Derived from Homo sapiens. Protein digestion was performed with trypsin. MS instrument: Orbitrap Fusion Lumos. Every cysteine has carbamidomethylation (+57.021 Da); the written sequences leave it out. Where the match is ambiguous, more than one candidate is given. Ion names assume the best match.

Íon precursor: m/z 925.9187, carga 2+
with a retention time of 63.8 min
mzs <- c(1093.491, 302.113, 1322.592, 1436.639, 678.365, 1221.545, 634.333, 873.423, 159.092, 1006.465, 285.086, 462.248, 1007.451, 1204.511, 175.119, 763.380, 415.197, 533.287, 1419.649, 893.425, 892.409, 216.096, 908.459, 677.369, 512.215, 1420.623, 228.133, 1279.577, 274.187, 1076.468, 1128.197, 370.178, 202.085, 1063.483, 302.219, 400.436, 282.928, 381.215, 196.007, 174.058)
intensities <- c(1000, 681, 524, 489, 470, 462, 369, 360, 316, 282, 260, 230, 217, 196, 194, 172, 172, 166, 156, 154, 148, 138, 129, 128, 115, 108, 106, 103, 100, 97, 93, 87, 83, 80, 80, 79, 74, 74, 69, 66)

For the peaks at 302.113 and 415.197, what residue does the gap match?
Observed difference: 113.084. Matching residue: leucine or isoleucine (L/I). Residue mass: 113.084.

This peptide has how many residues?
The peptide is 16 residues long.

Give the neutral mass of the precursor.
1849.823 Da; that is (m/z − 1.00728) times 2.

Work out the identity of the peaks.
- imm(W), 159.092
- y1, 175.119
- internal-NT, 216.096
- internal-IN, 228.133
- y2, 274.187
- b2, 302.113
- b3, 415.197
- y4, 462.248
- b4-NH3, 512.215
- y5, 533.287
- y6, 634.333
- y7, 763.380
- y8, 892.409
- y9, 1006.465
- y10-NH3, 1076.468
- y10, 1093.491
- y11, 1221.545
- y12, 1322.592
- y13, 1436.639

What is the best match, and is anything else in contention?
WDINTQSNEETAGMVR [very high, 99%]

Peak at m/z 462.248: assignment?
The ion y4 accounts for m/z 462.248: the last 4 residues (GMVR), charge 1+.

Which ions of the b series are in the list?
b2 and b3.

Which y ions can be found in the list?
y1, y2, y4, y5, y6, y7, y8, y9, y10, y11, y12 and y13.